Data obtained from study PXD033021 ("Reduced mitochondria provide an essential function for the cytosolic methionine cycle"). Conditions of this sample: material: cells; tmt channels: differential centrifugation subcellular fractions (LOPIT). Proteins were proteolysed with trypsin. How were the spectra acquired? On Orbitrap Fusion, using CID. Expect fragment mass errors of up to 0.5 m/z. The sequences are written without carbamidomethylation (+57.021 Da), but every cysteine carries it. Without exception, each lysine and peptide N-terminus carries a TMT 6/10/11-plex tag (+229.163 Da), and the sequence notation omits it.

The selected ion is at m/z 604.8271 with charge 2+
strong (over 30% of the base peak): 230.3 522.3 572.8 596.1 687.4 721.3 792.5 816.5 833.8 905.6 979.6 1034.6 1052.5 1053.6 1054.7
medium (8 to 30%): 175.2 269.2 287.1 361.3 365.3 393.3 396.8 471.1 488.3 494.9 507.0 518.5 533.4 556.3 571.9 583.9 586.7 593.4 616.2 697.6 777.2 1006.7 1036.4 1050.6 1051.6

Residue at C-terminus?
Arginine [R].

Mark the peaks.
175.2 [y1], 365.3 [a1], 393.3 [b1], 488.3 [y4], 522.3 [b2], 593.4 [b3], 596.1 [prec-H2O^2+], 687.4 [y6], 721.3 [b4], 792.5 [b5], 816.5 [y7], 905.6 [b6], 1034.6 [b7]

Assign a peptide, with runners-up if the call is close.
1. YEAQALER | 99%

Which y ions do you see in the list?
y1, y4, y6 and y7.